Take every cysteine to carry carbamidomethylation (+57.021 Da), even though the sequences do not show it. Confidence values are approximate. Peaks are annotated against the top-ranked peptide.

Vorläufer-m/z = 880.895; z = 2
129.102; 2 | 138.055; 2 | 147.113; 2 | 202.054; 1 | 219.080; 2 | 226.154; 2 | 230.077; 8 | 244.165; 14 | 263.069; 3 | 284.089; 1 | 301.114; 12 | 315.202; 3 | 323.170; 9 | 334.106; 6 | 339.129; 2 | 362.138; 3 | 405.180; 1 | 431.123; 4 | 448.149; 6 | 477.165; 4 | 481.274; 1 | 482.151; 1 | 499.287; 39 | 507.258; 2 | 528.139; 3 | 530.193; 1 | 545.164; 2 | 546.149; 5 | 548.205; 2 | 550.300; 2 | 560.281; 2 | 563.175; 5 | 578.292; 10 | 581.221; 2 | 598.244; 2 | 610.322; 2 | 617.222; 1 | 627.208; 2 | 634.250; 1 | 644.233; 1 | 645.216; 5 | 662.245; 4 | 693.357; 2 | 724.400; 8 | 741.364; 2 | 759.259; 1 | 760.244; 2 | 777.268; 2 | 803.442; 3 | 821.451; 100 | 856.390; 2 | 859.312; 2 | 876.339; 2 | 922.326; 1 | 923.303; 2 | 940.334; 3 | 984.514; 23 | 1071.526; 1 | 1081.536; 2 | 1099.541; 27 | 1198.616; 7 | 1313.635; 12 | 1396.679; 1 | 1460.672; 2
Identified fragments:
ion	m/z
y1	147.113
y2	244.165
y3	315.202
y5	499.287
y7	724.400
y8	821.451
y9	984.514
y10	1099.541
y11	1198.616
y12	1313.635
y13	1460.672
b2	230.077
b3	301.114
b4	448.149
b5	563.175
b6	662.245
b7	777.268
b8	940.334
y1-H2O	129.102
y2-H2O	226.154
y5-H2O	481.274
y6-NH3	610.322
y8-H2O	803.442
y10-H2O	1081.536
y13-CH4SO	1396.679
b3-NH3	284.089
b4-NH3	431.123
b5-H2O	545.164
b5-NH3	546.149
b6-CH4SO	598.244
b6-H2O	644.233
b6-NH3	645.216
b7-H2O	759.259
b7-NH3	760.244
b8-CH4SO	876.339
b8-H2O	922.326
b8-NH3	923.303
a6	634.250
int(AM[Oxidation])	219.080
int(M[Oxidation]D)	263.069
int(PPQ)	323.170
int(AM[Oxidation]D)	334.106
int(M[Oxidation]DV)	362.138
int(M[Oxidation]DVD)	477.165
int(PPQPS)	507.258
int(PPQPSA)	578.292
Top candidate: DNAM[Oxidation]DVDYPPQPSAPK
Assignment confidence: near certain, 99%
Formula: C75H113N19O28S
Theoretical neutral mass: 1759.7723 Da
Explained intensity: 92%
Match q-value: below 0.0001
Protein match: Transcription factor RfeG (SMACR_05387, A0A8S8ZQR4)
Position in protein: 134-149

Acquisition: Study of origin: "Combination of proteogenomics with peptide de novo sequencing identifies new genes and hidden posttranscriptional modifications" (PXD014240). Source species: Sordaria macrospora. Experimental condition: strain: R19027 (wild type); genotype: wild type; genome: PRJNA391581; material: mycelium; time: 7 days; medium: BMM liquid medium; method: trypsin digestion, pH 8. Proteolysis: trypsin.